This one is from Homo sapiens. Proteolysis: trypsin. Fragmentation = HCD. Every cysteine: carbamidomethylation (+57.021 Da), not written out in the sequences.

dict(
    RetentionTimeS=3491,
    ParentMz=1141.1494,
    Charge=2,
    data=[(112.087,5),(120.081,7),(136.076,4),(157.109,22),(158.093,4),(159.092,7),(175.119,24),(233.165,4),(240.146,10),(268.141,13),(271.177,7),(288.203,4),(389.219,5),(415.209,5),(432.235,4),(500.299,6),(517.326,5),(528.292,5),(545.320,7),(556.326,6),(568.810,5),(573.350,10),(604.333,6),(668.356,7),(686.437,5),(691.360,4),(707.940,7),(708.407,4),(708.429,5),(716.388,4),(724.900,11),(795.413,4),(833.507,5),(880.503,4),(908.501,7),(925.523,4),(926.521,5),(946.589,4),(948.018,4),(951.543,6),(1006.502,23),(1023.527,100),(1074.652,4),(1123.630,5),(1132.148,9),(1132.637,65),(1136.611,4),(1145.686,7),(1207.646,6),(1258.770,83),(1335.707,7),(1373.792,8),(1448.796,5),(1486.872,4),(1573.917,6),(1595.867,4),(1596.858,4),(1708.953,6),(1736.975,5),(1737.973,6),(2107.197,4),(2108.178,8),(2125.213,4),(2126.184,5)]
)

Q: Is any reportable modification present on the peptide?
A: No, nothing to report.

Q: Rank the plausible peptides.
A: RQFIYSLDLAQLFIWVLR (0.99)

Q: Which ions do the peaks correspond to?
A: imm. R-NH3 at 112.087; imm. F at 120.081; imm. Y at 136.076; y1-H2O at 157.109; y1-NH3 at 158.093; imm. W at 159.092; y1 at 175.119; b2-NH3 at 268.141; y2-NH3 at 271.177; y2 at 288.203; int(QFI) at 389.219; b3-NH3 at 415.209; b3 at 432.235; a4 at 517.326; b4-NH3 at 528.292; b4 at 545.320; y4-NH3 at 556.326; b9 2+ at 568.810; y4 at 573.350; b10 2+ at 604.333; b11 2+ at 668.356; y5 at 686.437; b5-NH3 at 691.360; b12-NH3 2+ at 716.388; b12 2+ at 724.900; b6 at 795.413; y6 at 833.507; a7 at 880.503; b7 at 908.501; y15 2+ at 925.523; y7 at 946.589; b15 2+ at 948.018; b8-NH3 at 1006.502; b8 at 1023.527; y8 at 1074.652; p-H2O 2+ at 1132.148; p-NH3 2+ at 1132.637; b9 at 1136.611; y9 at 1145.686; b10 at 1207.646; y10 at 1258.770; b11 at 1335.707; y11 at 1373.792; b12 at 1448.796; y12 at 1486.872; y13 at 1573.917; b13 at 1595.867; b13 isotope at 1596.858; b14 at 1708.953; y14 at 1736.975; y14 isotope at 1737.973; b17 at 2107.197; y17-NH3 at 2108.178; y17 at 2125.213

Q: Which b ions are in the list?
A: b3, b4, b6, b7, b8, b9, b10, b11, b12, b13, b14, b15 and b17.

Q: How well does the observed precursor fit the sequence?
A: The theoretical value, m/z 1141.1464, yields a relative error of +2.6 ppm.